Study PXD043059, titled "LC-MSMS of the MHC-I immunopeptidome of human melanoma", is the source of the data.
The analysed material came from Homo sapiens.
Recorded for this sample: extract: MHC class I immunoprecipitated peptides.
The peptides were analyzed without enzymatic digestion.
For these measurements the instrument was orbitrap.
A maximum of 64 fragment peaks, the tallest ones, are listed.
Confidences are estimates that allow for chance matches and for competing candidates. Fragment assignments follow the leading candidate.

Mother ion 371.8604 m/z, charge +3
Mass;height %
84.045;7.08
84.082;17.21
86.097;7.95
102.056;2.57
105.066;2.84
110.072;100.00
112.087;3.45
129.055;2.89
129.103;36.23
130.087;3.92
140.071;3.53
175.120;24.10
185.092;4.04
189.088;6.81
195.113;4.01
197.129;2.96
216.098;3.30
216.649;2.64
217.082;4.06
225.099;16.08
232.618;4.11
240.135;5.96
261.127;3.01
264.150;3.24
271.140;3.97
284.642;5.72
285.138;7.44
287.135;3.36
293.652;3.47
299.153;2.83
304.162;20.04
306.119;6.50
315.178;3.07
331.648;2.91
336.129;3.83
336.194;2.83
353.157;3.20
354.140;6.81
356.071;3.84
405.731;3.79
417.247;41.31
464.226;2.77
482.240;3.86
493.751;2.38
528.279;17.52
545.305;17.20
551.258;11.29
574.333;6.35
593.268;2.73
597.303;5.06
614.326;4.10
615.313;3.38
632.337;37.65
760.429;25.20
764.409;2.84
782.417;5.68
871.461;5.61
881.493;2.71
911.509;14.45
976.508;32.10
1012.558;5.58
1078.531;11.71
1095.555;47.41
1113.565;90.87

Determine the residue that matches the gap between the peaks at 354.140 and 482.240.
The observed gap, 128.100, agrees with the residue mass of lysine (K), 128.095.

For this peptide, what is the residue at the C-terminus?
Arginine, written R.

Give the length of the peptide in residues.
Residues: 9.

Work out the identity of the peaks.
84.045 (immonium E-H2O), 84.082 (immonium K-NH3), 86.097 (immonium L/I), 102.056 (immonium E), 110.072 (immonium H), 112.087 (immonium R-NH3), 175.120 (y1), 189.088 (internal SE-CO), 216.098 (internal SQ), 217.082 (internal SE), 225.099 (b2), 232.618 (b4-H2O^2+), 264.150 (y4-H2O^2+), 285.138 (b5^2+), 287.135 (y2-NH3), 304.162 (y2), 336.129 (b3-H2O), 354.140 (b3), 417.247 (y3), 464.226 (b4-H2O), 482.240 (b4), 528.279 (y4-NH3), 545.305 (y4), 551.258 (b5-H2O), 614.326 (y5-H2O), 615.313 (y5-NH3), 632.337 (y5), 760.429 (y6), 871.461 (y7-H2O), 976.508 (y8), 1113.565 (precursor)

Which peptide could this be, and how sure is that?
HSEKSQIER (high)